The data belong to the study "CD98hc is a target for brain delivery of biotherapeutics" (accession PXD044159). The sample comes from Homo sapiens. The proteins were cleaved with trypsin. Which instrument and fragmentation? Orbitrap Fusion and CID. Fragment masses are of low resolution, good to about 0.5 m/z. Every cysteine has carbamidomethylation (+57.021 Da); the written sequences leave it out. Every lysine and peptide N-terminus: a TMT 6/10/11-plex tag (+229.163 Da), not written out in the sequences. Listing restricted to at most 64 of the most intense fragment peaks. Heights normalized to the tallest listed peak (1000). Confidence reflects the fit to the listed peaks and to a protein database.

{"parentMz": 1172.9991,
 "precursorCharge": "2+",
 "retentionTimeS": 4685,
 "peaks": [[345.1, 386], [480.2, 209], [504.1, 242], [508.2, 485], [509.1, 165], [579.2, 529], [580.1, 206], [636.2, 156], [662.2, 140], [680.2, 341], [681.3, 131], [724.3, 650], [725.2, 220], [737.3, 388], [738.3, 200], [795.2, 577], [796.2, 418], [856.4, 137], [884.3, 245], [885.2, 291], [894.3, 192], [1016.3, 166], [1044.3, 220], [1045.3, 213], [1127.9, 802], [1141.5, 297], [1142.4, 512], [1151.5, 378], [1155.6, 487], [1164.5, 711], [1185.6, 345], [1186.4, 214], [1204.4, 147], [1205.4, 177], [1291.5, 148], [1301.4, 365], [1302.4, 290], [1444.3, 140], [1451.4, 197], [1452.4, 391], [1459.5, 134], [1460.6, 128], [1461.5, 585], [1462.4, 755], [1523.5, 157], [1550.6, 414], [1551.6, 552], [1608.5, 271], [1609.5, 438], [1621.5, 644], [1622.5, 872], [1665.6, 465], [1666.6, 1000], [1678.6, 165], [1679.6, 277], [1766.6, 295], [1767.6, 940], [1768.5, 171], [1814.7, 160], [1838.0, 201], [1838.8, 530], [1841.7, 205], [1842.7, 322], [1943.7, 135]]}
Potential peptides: {"DYATGFCCSCVAGYTGNGR": "99%"}
Theoretical neutral mass: 2343.9874 Da
Error: -1.6 ppm
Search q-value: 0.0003
Neutral mass: 2343.984 Da
Order not shown by the fragments: T15-R19
Fragment ions: 504.1: y5, 724.3: y7, 795.2: y8, 894.3: y9, 1141.5: y11, 1301.4: y12, 1461.5: y13, 1608.5: y14, 1665.6: y15, 1766.6: y16, 345.1: b1, 508.2: b2, 579.2: b3, 680.2: b4, 737.3: b5, 884.3: b6, 1044.3: b7, 1204.4: b8, 1291.5: b9, 1451.4: b10, 1550.6: b11, 1621.5: b12, 1678.6: b13, 1841.7: b14, 662.2: b4-H2O, 480.2: a2, 856.4: a6, 1016.3: a7, 509.1: b2 isotope, 580.1: b3 isotope, 681.3: b4 isotope, 725.2: y7 isotope, 738.3: b5 isotope, 1302.4: y12 isotope